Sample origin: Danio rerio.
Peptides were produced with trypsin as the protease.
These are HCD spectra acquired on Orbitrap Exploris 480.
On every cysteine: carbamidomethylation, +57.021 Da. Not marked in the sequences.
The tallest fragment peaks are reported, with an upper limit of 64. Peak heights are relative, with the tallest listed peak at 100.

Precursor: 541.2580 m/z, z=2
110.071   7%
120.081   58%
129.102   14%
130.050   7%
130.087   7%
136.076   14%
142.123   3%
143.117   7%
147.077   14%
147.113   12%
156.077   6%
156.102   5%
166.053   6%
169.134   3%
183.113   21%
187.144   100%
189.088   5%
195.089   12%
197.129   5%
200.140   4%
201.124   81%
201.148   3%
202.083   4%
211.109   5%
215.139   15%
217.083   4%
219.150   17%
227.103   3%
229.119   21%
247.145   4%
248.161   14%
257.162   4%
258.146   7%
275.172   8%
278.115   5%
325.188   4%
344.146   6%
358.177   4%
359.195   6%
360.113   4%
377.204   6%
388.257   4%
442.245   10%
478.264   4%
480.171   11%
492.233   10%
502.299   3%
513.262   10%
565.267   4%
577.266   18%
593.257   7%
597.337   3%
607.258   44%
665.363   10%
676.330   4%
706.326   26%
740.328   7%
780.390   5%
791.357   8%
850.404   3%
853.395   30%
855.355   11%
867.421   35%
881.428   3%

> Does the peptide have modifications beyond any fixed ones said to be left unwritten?
None.

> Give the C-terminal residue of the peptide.
Residue: lysine (K).

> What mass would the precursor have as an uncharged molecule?
A neutral mass of 1080.501 Da follows from (m/z − 1.00728) × 2.

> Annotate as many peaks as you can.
{"y1": 147.113, "y2": 248.161, "y3": 377.204, "y4": 492.233, "y5": 607.258, "y6": 706.326, "y7": 853.395, "b2": 229.119, "y1-H2O": 129.102, "y1-NH3": 130.087, "y3-H2O": 359.195, "b2-H2O": 211.109, "b3-H2O": 358.177, "a2": 201.124, "VF-CO internal": 219.150, "VF internal": 247.145, "imm(F)": 120.081}

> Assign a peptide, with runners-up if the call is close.
EVFVDDETK (prob. 0.99)

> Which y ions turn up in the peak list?
y1, y2, y3, y4, y5, y6 and y7.

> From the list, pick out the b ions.
b2.

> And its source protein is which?
RNA helicase (ddx39aa, A2AWA1), residues 247 to 255 (not unique: other genes encoding it, 1).

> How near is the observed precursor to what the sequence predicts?
+3.6 ppm, based on a calculated m/z of 541.2560.